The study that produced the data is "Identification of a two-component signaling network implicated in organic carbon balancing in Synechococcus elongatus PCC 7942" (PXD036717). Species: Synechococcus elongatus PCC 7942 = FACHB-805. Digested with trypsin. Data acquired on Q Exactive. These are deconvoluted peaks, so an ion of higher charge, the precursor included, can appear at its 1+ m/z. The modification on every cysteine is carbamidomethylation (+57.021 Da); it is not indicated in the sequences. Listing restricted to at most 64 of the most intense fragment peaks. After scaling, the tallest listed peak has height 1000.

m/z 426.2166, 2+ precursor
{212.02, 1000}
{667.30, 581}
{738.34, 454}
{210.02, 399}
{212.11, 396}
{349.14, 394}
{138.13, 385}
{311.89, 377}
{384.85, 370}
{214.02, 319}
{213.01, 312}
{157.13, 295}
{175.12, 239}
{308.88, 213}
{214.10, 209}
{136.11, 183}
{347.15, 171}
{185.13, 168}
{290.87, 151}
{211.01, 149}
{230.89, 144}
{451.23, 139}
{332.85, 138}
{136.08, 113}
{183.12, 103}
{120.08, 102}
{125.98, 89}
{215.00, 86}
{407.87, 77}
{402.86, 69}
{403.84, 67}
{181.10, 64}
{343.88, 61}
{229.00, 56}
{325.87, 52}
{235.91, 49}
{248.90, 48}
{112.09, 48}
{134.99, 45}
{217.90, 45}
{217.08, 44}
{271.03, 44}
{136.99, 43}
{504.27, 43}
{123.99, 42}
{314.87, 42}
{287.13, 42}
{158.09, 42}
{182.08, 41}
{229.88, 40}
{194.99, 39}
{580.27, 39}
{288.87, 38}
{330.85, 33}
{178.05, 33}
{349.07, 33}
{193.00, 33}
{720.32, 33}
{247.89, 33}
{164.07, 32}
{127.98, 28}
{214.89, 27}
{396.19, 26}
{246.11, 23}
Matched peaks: Imm-R-NH3 at 112.09, Imm-F at 120.08, a2 at 157.13, y1-NH3 at 158.09, y1 at 175.12, b2 at 185.13, y2-NH3 at 287.13, y3 at 451.23, y4 at 580.27, y5 at 667.30, y6-H2O at 720.32, y6 at 738.34
Candidate: IASEFER [confident]
Mods: none | Molecular formula: C37H58N10O13 | Calculated mass: 850.4185 Da | Intensity explained: 24% | Bonds covered: 5 of 6 | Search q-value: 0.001 | Precursor neutral mass: 850.419 Da | Order not fixed by the main ion series: F5-E6